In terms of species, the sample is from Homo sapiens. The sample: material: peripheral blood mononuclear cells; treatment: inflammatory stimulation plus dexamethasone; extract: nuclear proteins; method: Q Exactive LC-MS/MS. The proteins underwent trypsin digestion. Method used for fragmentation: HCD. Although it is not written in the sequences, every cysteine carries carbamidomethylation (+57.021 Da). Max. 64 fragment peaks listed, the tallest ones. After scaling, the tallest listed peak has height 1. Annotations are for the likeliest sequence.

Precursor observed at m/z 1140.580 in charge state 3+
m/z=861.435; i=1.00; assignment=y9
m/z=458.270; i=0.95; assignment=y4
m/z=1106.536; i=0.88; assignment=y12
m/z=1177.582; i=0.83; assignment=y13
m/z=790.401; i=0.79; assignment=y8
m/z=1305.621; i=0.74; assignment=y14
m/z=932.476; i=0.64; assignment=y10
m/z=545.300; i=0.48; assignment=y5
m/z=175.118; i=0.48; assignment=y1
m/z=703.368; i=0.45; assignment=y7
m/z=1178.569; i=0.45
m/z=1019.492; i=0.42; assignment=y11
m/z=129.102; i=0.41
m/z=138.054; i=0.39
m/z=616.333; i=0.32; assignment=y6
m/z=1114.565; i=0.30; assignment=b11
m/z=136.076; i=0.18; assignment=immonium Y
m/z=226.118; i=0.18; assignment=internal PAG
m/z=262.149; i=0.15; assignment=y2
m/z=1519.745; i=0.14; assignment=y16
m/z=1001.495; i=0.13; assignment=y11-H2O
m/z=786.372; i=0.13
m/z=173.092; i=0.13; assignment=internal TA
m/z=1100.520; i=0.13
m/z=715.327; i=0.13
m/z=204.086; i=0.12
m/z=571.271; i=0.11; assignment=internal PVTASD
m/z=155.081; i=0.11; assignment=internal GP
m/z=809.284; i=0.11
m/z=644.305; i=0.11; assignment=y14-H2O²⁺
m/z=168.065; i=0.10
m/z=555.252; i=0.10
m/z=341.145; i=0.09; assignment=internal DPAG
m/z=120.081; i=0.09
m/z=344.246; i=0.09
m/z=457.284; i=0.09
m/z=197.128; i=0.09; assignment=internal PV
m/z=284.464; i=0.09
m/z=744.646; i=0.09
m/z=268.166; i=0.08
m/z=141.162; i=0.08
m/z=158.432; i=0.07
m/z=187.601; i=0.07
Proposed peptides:
1. INKTSPVTASDPAGPSYAAATLQASSAASSASPVSR with an M+1 precursor (confidence 90%)
Mods: none
Chemical formula: C144H236N42O54
Intensity explained: 78%
Cleavages seen: 15 of 35
Protein: DNA repair protein XRCC1 (XRCC1, P18887)
Protein's organism: Homo sapiens
Order not shown by the fragments: I1-D11, P12-A20, T21-L22, P33-V34